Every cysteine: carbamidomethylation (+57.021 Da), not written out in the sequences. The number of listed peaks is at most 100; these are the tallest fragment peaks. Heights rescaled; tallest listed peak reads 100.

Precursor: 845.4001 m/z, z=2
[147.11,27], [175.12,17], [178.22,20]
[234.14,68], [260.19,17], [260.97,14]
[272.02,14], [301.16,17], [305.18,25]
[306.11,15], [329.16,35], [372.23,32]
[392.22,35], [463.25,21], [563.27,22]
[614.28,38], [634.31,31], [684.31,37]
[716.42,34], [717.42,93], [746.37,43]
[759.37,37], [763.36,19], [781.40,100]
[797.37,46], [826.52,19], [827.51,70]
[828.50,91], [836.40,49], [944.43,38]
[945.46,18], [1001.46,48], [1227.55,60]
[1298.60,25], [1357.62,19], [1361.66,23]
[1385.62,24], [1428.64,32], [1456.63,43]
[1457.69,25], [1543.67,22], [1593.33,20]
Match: GDRPHAYFGPEASASK
Estimated probability: 99%
Modifications: none
Molecular formula: C74H108N22O24
Precursor mass error: -3.0 ppm
Share of listed intensity explained: 57%
Bonds covered: 12 of 15
Protein's organism: Homo sapiens
Observed mass: 1688.786 Da
Order not fixed by the main ion series: G1-D2, P4-H5, P10-E11
Peak identities:
y1+: 147.11
y2+: 234.14
a3+: 301.16
y3+: 305.18
b3+: 329.16
y4+: 392.22
y5+: 463.25
b5+: 563.27
b11++: 614.28
b6+: 634.31
b13-H2O++: 684.31
y8+: 746.37
y14++: 759.37
b15-H2O++: 763.36
b7+: 797.37
precursor-H2O++: 836.40
b8+: 944.43
b9+: 1001.46
b11+: 1227.55
b12+: 1298.60
a13+: 1357.62
y13+: 1361.66
b13+: 1385.62
b14+: 1456.63
b15+: 1543.67

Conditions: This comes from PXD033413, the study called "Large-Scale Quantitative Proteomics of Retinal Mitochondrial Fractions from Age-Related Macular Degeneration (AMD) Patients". Organism(s): Homo sapiens. Recorded for this sample: material: retinal pigment epithelium, organelle-enriched fraction; clinical group: early AMD (Minnesota Grading System stage 2). Digestion: trypsin. Data were collected on Orbitrap Fusion Lumos.